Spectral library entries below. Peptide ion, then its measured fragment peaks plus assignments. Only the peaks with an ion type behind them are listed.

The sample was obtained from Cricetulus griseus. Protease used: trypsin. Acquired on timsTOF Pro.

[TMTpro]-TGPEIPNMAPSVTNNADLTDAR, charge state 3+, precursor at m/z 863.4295
158.0940 52 y1-NH3
175.1190 48 y1
229.1290 21 y2-NH3
343.1450 33 internal PNM
401.1790 20 internal TNNA
406.2610 20 b1
414.1820 77 internal PNMA
463.2800 97 b2
575.3130 37 y5
586.7750 26 y11-NH3++
678.8190 21 y13-NH3++
689.3770 370 b4
774.4620 95 a5
784.4570 56 b5-H2O
802.4630 999 b5
875.4190 35 y8
1013.5560 116 b7
1090.5150 60 y10
1144.6160 163 b8
1189.5811 61 y11
1215.6281 74 b9
1373.6801 521 y13
1426.6639 33 y14-H2O
1444.6890 23 y14
1480.7679 27 b12-H2O
Match confidence: 0.90

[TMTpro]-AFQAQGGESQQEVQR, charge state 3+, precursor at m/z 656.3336
120.0800 999 imm. F
175.1200 251 y1
286.1540 45 y2-NH3
303.1770 28 y2
305.2160 22 intact tag
348.2580 77 a1
376.2510 450 b1
386.1670 15 internal QQE
402.2440 121 y3
495.3260 98 a2
523.3190 564 b2
531.2870 104 y4
623.3800 169 a3
634.3440 16 b3-NH3
641.3290 24 y5-H2O
642.3210 108 y5-NH3
651.3800 575 b3
659.3470 225 y5
694.4220 83 a4
705.3920 41 b4-NH3
722.4140 289 b4
769.3920 91 y6-H2O
770.3780 106 y6-NH3
787.4040 160 y6
850.4710 52 b5
857.4130 44 y7-NH3
874.4390 454 y7
964.5170 22 b7
1003.4780 82 y8
1060.5010 158 y9
1093.5540 16 b8
1117.5229 446 y10
1228.5551 120 y11-NH3
1245.5770 28 y11
Match confidence: 0.99